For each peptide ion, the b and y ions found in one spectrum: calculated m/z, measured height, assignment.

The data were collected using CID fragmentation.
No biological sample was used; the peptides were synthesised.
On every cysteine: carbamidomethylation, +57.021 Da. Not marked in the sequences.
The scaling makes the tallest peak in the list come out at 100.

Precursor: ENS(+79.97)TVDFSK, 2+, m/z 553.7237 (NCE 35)
mz:234.145 int:17 y2
mz:244.093 int:9 b2
mz:248.624 int:2 y4²⁺
mz:298.158 int:2 y5²⁺
mz:348.682 int:1 y6²⁺
mz:381.213 int:31 y3
mz:411.091 int:3 b3
mz:432.181 int:3 y7²⁺
mz:489.202 int:8 y8²⁺
mz:496.240 int:100 y4
mz:512.139 int:7 b4
mz:595.309 int:21 y5
mz:611.207 int:3 b5
mz:696.356 int:5 y6
mz:726.234 int:4 b6
mz:863.355 int:10 y7
mz:873.303 int:1 b7
mz:960.335 int:4 b8
mz:977.398 int:1 y8

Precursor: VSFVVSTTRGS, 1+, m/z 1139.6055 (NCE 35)
mz:319.172 int:1 y3
mz:334.176 int:6 b3
mz:420.220 int:4 y4
mz:433.245 int:16 b4
mz:521.268 int:6 y5
mz:532.313 int:7 b5
mz:608.300 int:9 y6
mz:619.345 int:3 b6
mz:707.368 int:5 y7
mz:720.393 int:1 b7
mz:806.437 int:6 y8
mz:821.440 int:2 b8
mz:953.505 int:13 y9
mz:977.541 int:100 b9
mz:1034.563 int:59 b10
mz:1040.537 int:5 y10

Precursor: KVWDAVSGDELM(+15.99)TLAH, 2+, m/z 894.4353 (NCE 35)
mz:340.198 int:3 y3
mz:414.250 int:7 b3
mz:441.246 int:6 y4
mz:473.221 int:2 y8²⁺
mz:501.732 int:2 y9²⁺
mz:529.277 int:32 b4
mz:588.281 int:7 y5
mz:600.314 int:12 b5
mz:674.316 int:1 b12²⁺
mz:687.814 int:1 y13²⁺
mz:699.382 int:44 b6
mz:701.365 int:11 y6
mz:724.840 int:2 b13²⁺
mz:780.854 int:8 y14²⁺
mz:786.414 int:20 b7
mz:816.901 int:4 b15²⁺
mz:830.408 int:23 y7
mz:843.436 int:5 b8
mz:945.435 int:9 y8
mz:958.463 int:20 b9
mz:1002.456 int:39 y9
mz:1087.505 int:9 b10
mz:1089.488 int:100 y10
mz:1188.557 int:31 y11
mz:1200.589 int:10 b11
mz:1259.594 int:47 y12
mz:1347.625 int:7 b12
mz:1374.621 int:14 y13
mz:1448.673 int:3 b13
mz:1560.700 int:12 y14
mz:1561.757 int:22 b14
mz:1632.794 int:36 b15
mz:1659.768 int:3 y15